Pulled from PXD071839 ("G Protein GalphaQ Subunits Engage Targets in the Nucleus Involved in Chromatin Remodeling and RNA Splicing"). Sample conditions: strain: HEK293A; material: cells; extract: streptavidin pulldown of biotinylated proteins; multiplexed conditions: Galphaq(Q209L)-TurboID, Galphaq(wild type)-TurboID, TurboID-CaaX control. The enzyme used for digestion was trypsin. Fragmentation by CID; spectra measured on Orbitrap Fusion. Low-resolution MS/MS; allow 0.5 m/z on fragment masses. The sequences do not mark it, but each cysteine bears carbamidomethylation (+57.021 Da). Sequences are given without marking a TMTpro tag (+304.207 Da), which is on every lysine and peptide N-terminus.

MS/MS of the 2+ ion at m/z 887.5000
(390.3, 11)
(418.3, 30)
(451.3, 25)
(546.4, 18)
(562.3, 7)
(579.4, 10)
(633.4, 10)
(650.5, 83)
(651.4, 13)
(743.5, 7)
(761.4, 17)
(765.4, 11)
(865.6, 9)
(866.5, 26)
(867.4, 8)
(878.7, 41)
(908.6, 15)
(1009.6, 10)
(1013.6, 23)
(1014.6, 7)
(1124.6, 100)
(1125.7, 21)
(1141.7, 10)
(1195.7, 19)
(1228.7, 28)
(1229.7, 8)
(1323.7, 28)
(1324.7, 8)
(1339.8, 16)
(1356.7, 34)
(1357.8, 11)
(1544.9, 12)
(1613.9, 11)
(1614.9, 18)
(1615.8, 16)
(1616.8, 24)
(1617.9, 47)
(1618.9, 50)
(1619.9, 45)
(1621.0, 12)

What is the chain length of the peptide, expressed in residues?
The peptide has 10 residues.

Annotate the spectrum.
{"451.3": "y1 +K", "579.4": "y2 +Q", "650.5": "y3 +A", "765.4": "y4 +D", "866.5": "y5 +T", "1013.6": "y6 +F", "1141.7": "y7 +Q", "1228.7": "y8 +S", "1356.7": "y9 +Q", "418.3": "b1 +I", "546.4": "b2 +Q", "633.4": "b3 +S", "761.4": "b4 +Q", "908.6": "b5 +F", "1009.6": "b6 +T", "1124.6": "b7 +D", "1195.7": "b8 +A", "1323.7": "b9 +Q", "1339.8": "y9-NH3", "743.5": "b4-H2O", "390.3": "a1", "878.7": "p-H2O^2", "651.4": "y3 M+1", "867.4": "y5 M+1", "1014.6": "y6 M+1", "1125.7": "b7 M+1", "1229.7": "y8 M+1", "1324.7": "b9 M+1", "1357.8": "y9 M+1"}

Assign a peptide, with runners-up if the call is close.
IQSQFTDAQK
Certainty: high